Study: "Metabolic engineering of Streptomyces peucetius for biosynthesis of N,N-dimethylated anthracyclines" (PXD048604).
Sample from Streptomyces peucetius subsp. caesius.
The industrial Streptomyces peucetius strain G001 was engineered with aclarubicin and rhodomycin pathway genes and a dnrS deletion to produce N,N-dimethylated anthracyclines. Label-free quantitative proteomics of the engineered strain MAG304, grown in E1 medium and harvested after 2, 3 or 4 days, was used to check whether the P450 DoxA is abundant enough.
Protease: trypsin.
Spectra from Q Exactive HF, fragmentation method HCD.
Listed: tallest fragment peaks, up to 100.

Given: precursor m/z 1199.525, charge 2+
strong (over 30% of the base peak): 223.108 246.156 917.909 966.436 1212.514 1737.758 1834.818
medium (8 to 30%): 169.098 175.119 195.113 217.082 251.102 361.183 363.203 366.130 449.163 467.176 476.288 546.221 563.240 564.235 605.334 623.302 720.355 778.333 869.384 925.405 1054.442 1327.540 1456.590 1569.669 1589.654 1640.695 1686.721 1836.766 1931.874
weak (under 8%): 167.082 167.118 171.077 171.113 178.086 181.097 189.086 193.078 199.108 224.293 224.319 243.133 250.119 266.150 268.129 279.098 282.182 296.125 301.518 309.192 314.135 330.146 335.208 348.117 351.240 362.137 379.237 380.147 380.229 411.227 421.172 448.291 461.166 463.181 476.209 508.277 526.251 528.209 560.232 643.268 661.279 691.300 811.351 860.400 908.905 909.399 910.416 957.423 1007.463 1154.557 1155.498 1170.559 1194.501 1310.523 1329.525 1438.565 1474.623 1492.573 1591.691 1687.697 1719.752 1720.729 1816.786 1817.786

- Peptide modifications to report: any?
  No modifications to list.

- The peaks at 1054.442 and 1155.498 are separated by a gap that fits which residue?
  Gap: 101.056 | Match: threonine (T) | Residue mass: 101.048

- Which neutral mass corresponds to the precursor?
  That works out to 2397.035 Da: (m/z − 1.00728) × 2.

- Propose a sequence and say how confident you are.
  SYDTPPPALEDGTEFSQSDDAR - 99%

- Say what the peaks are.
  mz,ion
175.12,y1 +R
246.16,y2 +A
361.18,y3 +D
476.21,y4 +D
563.24,y5 +S
691.30,y6 +Q
778.33,y7 +S
925.41,y8 +F
1054.44,y9 +E
1155.50,y10 +T
1212.51,y11 +G
1327.54,y12 +D
1456.59,y13 +E
1569.67,y14 +L
1640.70,y15 +A
1737.76,y16 +P
869.38,y16++
1834.82,y17 +P
917.91,y17++
1931.87,y18 +P
966.44,y18++
251.10,b2 +SY
366.13,b3 +D
467.18,b4 +T
564.24,b5 +P
661.28,b6 +P
1194.50,y11-H2O
1310.52,y12-NH3
1438.57,y13-H2O
1719.75,y16-H2O
1720.73,y16-NH3
1816.79,y17-H2O
908.91,y17-H2O++
909.40,y17-NH3++
957.42,y18-H2O++
348.12,b3-H2O
449.16,b4-H2O
546.22,b5-H2O
643.27,b6-H2O
811.35,b8-H2O
1817.79,b17-H2O
223.11,a2
167.12,internal-PP-CO
169.10,internal-PA
171.11,internal-TP-CO
181.10,internal-TP-H2O
189.09,internal-DT-CO
195.11,internal-PP
199.11,internal-TP
217.08,internal-DT
243.13,internal-LE
266.15,internal-PPA
279.10,internal-YD
282.18,internal-PAL
296.13,internal-DTP-H2O
314.14,internal-DTP
362.14,internal-YDT-H2O
363.20,internal-PPPA
379.24,internal-PPAL
380.15,internal-YDT
411.23,internal-PALE
476.29,internal-PPPAL
508.28,internal-PPALE
526.25,internal-PALED
605.33,internal-PPPALE
623.30,internal-PPALED

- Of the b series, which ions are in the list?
  b2, b3, b4, b5 and b6.